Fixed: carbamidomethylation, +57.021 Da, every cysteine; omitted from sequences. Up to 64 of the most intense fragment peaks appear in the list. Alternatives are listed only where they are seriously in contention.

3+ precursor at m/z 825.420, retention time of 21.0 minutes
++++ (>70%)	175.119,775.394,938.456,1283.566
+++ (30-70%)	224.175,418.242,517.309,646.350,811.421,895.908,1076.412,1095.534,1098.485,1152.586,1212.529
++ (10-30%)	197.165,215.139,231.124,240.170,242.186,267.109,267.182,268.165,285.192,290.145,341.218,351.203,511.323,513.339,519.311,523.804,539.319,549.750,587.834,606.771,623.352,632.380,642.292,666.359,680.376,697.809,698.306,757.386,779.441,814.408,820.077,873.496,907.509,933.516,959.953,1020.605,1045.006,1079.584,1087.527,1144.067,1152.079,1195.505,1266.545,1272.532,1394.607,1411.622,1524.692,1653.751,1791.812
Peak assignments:
  175.119 y1
  938.456 y7
  775.394 y6
  1283.566 y10
  1212.529 y9
  646.350 y5
  1098.485 y8
  517.309 y4
  1095.534 y18^2
  418.242 y3
  895.908 y14^2
  1152.586 y19^2+i
  290.145 y2
  267.109 internal HE
  267.182 b2-H2O
  587.834 b10-NH3^2
  1045.006 y17^2
  1152.079 y19^2
  1411.622 y11
  1394.607 y11-NH3
  959.953 y15^2
  268.165 b2-NH3
  549.750 y8^2
  1653.751 y13
  623.352 b11-NH3^2
  1195.505 y9-NH3
  680.376 b12-NH3^2
  757.386 y6-H2O
  285.192 b2
  698.306 y11-NH3^2+i
  215.139 internal LT
  933.516 b8-NH3
  606.771 y9^2
  539.319 b5-NH3
  697.809 y11-NH3^2
  642.292 y10^2
  523.804 b9-NH3^2
  1266.545 y10-NH3
  242.186 internal IK
Proposed peptide: [Carbamyl]-KLTGIKHELQANCYEEVKDR
Est. probability: 99%
Lower-ranked matches: none in contention
PTMs: carbamylation on the N-terminus
Intensity explained: 71%
Bonds covered: 17 of 19
Protein: Cofilin-1 (CFL1, P23528)
Location: 127-146
Observed mass: 2473.238 Da
Order not fixed by the main ion series: G4-I5, E8-L9

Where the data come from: The sample under study is from Homo sapiens. The enzyme used for digestion was trypsin. Which fragmentation method? HCD.